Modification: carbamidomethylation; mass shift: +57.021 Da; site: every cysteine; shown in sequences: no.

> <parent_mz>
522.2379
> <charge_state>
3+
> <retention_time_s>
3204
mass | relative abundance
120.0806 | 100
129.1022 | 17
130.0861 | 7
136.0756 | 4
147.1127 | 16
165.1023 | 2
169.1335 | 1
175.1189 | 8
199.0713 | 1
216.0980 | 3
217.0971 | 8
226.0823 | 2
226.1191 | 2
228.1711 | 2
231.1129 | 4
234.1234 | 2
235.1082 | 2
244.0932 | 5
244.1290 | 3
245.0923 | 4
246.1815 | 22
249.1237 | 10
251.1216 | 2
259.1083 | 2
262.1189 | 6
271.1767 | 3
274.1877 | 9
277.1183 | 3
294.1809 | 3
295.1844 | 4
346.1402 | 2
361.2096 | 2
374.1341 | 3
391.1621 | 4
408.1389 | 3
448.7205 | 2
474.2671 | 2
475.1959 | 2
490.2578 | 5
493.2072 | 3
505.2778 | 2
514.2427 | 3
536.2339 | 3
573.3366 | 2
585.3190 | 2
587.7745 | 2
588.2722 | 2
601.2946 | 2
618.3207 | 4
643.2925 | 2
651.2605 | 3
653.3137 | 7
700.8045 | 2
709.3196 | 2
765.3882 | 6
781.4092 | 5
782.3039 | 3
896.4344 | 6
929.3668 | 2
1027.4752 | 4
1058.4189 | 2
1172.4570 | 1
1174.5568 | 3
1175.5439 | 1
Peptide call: FNEFMDKYEDVK
Confidence: confident
Other candidates: n/a
Precursor mass error: +0.2 ppm
Explained intensity: 77%
Bonds covered: 11 of 11
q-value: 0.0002
Identified fragments: 120.0806 immonium F; 129.1022 y1-H2O; 130.0861 y1-NH3; 136.0756 immonium Y; 147.1127 y1; 216.0980 internal NE-CO; 226.0823 internal NE-H2O; 228.1711 y2-H2O; 234.1234 a2; 244.0932 internal NE; 244.1290 internal DK; 245.0923 b2-NH3; 246.1815 y2; 249.1237 internal EF-CO; 259.1083 internal EF-H2O; 262.1189 b2; 277.1183 internal EF; 361.2096 y3; 374.1341 b3-NH3; 391.1621 b3; 408.1389 internal YED; 448.7205 y7++; 490.2578 y4; 514.2427 y8++; 536.2339 internal DKYE; 587.7745 y9++; 588.2722 y9++ M+1; 643.2925 y10-H2O++; 651.2605 b5-H2O; 653.3137 y5; 700.8045 b11-H2O++; 709.3196 y11++; 781.4092 y6; 896.4344 y7; 1027.4752 y8; 1058.4189 b8-NH3; 1174.5568 y9

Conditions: Protease: trypsin. The measurements used Orbitrap Exploris 480 as the mass spectrometer and HCD for fragmentation.